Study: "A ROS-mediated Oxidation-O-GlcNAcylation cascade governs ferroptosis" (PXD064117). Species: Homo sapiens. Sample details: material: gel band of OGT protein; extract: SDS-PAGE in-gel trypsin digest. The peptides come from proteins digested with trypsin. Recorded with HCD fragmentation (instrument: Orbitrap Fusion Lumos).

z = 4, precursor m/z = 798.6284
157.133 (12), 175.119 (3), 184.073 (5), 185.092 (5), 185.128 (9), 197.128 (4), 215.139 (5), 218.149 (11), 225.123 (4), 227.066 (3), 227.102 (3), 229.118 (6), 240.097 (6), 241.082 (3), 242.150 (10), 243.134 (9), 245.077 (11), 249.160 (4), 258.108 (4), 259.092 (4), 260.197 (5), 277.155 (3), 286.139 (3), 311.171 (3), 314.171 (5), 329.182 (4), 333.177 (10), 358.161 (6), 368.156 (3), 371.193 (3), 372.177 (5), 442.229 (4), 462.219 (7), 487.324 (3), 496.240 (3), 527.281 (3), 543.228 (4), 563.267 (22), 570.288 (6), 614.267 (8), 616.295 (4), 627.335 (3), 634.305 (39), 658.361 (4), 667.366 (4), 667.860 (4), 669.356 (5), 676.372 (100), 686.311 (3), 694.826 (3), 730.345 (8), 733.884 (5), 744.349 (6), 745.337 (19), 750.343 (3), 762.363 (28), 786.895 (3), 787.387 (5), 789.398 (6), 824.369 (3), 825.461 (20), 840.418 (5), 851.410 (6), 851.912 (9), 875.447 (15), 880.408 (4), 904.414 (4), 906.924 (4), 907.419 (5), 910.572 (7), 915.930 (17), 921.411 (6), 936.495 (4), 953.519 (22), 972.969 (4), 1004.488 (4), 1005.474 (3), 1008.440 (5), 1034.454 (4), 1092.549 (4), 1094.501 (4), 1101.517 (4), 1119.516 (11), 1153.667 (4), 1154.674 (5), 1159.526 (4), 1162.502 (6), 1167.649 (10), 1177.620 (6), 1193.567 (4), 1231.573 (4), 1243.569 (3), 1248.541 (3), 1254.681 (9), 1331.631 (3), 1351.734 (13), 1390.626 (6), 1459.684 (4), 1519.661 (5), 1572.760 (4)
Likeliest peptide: ALEQQVEEM[Oxidation]RTQLEELEDELQATEDAK (0.99)
PTMs: oxidation on M9
Formula: C131H215N35O55S
Mass error: +0.7 ppm
Backbone bonds with an ion: 19 of 26
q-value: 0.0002
Residues the ladder does not order: A1-L2, E7-T11, L16-E17, A26-K27
Labelled peaks:
  157.133 a2
  185.128 b2
  218.149 y2
  314.171 b3
  333.177 y3
  358.161 int. VEE
  371.193 int. LEQ
  372.177 int. LEE
  442.229 b4
  462.219 y4
  563.267 y5
  570.288 b5
  616.295 y6-H2O
  634.305 y6
  669.356 b6
  730.345 b12^2
  744.349 y7-H2O
  745.337 y7-NH3
  762.363 y7
  786.895 b13^2
  851.410 b14^2
  851.912 b14^2 iso1
  875.447 y8
  906.924 b15-H2O^2
  907.419 b15-NH3^2
  915.930 b15^2
  1004.488 y9
  1094.501 b18^2
  1119.516 y10
  1331.631 b11
  1459.684 b12
  1572.760 b13